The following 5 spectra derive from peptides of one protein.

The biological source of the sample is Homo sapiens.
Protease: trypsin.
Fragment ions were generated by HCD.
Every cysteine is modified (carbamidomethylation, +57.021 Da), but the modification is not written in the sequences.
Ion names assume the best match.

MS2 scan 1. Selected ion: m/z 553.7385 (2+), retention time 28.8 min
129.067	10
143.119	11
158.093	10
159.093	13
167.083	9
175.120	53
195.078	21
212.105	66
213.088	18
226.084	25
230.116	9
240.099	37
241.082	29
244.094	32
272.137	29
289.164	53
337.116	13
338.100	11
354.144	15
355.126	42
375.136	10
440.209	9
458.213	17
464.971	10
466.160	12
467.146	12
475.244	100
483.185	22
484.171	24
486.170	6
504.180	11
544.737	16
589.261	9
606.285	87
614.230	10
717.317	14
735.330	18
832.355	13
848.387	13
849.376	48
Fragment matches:
| m/z | ion |
|---|---|
| 175.12 | y_1 +R |
| 289.16 | y_2 +N |
| 475.24 | y_3 +W |
| 606.29 | y_4 +M |
| 735.33 | y_5 +Q[+0.9840] |
| 849.38 | y_6 +N |
| 158.09 | y_1-NH3 |
| 272.14 | y_2-NH3 |
| 458.21 | y_3-NH3 |
| 589.26 | y_4-NH3 |
| 240.10 | b_2-H2O |
| 241.08 | b_2-NH3 |
| 354.14 | b_3-H2O |
| 355.13 | b_3-NH3 |
| 483.19 | b_4-H2O |
| 484.17 | b_4-NH3 |
| 614.23 | b_5-H2O |
| 230.12 | a_2 |
| 544.74 | precursor-H2O(2+) |
| 226.08 | internal EN-H2O |
| 244.09 | internal EN |
| 375.14 | internal NQ[+0.9840]M |
| 504.18 | internal ENQ[+0.9840]M |
| 159.09 | Imm-W |
Ranking:
  QENQ[+0.9840]MWNR 99%

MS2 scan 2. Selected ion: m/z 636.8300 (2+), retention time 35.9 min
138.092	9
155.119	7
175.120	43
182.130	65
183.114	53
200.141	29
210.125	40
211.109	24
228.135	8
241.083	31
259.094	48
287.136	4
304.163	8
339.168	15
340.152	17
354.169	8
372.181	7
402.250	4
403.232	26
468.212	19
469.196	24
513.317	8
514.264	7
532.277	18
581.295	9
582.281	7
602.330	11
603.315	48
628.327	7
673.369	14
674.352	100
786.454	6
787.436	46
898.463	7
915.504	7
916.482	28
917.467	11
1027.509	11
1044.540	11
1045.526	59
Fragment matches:
| m/z | ion |
|---|---|
| 175.12 | y_1 +R |
| 304.16 | y_2 +Q[+0.9840] |
| 403.23 | y_3 +V |
| 532.28 | y_4 +E |
| 603.32 | y_5 +A |
| 674.35 | y_6 +A |
| 787.44 | y_7 +L |
| 916.48 | y_8 +E |
| 1045.53 | y_9 +E |
| 228.14 | b_2 +QV |
| 287.14 | y_2-NH3 |
| 514.26 | y_4-H2O |
| 898.46 | y_8-H2O |
| 1027.51 | y_9-H2O |
| 210.13 | b_2-H2O |
| 211.11 | b_2-NH3 |
| 339.17 | b_3-H2O |
| 340.15 | b_3-NH3 |
| 468.21 | b_4-H2O |
| 469.20 | b_4-NH3 |
| 581.30 | b_5-H2O |
| 582.28 | b_5-NH3 |
| 200.14 | a_2 |
| 241.08 | internal EE-H2O |
| 259.09 | internal EE |
| 354.17 | internal EEL-H2O |
| 372.18 | internal EEL |
Ranking:
  QVEELAAEVQ[+0.9840]R 99%

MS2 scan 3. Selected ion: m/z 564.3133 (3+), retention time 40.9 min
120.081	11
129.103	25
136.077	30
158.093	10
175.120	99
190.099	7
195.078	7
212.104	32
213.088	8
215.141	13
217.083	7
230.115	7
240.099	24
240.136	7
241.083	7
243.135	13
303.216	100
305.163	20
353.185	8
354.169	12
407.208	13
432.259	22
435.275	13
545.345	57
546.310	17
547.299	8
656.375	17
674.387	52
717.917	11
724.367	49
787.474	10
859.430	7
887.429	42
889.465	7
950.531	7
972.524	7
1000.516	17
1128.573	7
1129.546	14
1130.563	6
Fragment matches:
| m/z | ion |
|---|---|
| 175.12 | y_1 +R |
| 303.22 | y_2 +K |
| 432.26 | y_3 +E |
| 545.35 | y_4 +L |
| 674.39 | y_5 +E |
| 787.47 | y_6 +L |
| 950.53 | y_7 +Y |
| 158.09 | y_1-NH3 |
| 656.38 | y_5-H2O |
| 240.10 | b_2-H2O |
| 241.08 | b_2-NH3 |
| 353.19 | b_3-H2O |
| 354.17 | b_3-NH3 |
| 724.37 | b_6-NH3 |
| 887.43 | b_7-NH3 |
| 1000.52 | b_8-NH3 |
| 1128.57 | b_9-H2O |
| 230.12 | a_2 |
| 215.14 | internal EL-CO |
| 243.14 | internal EL |
| 136.08 | Imm-Y |
Ranking:
  QELVRDYLELEKR 99%

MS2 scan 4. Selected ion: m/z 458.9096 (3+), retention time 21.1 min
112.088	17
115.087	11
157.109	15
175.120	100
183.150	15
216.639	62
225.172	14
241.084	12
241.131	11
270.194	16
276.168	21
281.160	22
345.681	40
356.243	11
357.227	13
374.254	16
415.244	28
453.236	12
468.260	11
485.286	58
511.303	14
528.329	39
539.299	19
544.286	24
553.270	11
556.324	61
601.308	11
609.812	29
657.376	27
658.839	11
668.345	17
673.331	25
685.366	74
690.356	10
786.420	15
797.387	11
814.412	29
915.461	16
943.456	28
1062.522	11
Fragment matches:
| m/z | ion |
|---|---|
| 175.12 | y_1 +R |
| 216.64 | y_3(2+) +TR |
| 281.16 | y_4(2+) +E |
| 690.36 | y_5 +E |
| 345.68 | y_5(2+) |
| 553.27 | y_9(2+) |
| 609.81 | y_10(2+) +L |
| 270.19 | b_2 +RL |
| 357.23 | b_3 +S |
| 485.29 | b_4 +Q |
| 556.32 | b_5 +A |
| 685.37 | b_6 +E |
| 814.41 | b_7 +E |
| 943.46 | b_8 +E |
| 157.11 | y_1-H2O |
| 415.24 | y_3-NH3 |
| 544.29 | y_4-NH3 |
| 673.33 | y_5-NH3 |
| 468.26 | b_4-NH3 |
| 539.30 | b_5-NH3 |
| 668.35 | b_6-NH3 |
| 797.39 | b_7-NH3 |
| 528.33 | a_5 |
| 657.38 | a_6 |
| 786.42 | a_7 |
| 915.46 | a_8 |
| 453.24 | precursor-NH3(3+) |
| 112.09 | Imm-R-NH3 |
Ranking:
  RLSQAEEETRR 99%

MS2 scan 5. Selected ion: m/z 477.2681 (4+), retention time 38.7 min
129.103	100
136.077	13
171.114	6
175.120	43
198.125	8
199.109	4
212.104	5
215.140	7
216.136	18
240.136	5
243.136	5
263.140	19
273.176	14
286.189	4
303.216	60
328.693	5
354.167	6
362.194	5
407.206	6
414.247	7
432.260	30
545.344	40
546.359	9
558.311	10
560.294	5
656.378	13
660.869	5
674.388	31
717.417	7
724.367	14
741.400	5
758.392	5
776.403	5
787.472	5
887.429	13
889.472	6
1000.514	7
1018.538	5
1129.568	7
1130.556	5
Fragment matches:
| m/z | ion |
|---|---|
| 175.12 | y_1 +R |
| 303.22 | y_2 +K |
| 432.26 | y_3 +E |
| 545.34 | y_4 +L |
| 273.18 | y_4(2+) |
| 674.39 | y_5 +E |
| 787.47 | y_6 +L |
| 660.87 | y_10(2+) |
| 717.42 | y_11(2+) +L |
| 216.14 | b_2 +SK |
| 560.29 | b_9(2+) |
| 286.19 | y_2-NH3 |
| 414.25 | y_3-H2O |
| 656.38 | y_5-H2O |
| 328.69 | y_5-H2O(2+) |
| 198.13 | b_2-H2O |
| 199.11 | b_2-NH3 |
| 215.14 | internal EL-CO |
| 243.14 | internal EL |
| 136.08 | Imm-Y |
Ranking:
  SKQELVRDYLELEKR 95%

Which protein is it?
Protein HEXIM2 (HEXIM2, Q96MH2).

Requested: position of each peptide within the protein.
SKQELVRDYLELEKR (209-223), QELVRDYLELEKR (211-223), RLSQAEEETRR (223-233), QVEELAAEVQR (248-258), QENQMWNR (268-275).

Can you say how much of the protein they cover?
The coverage comes to 44 of 286 residues, or 15%.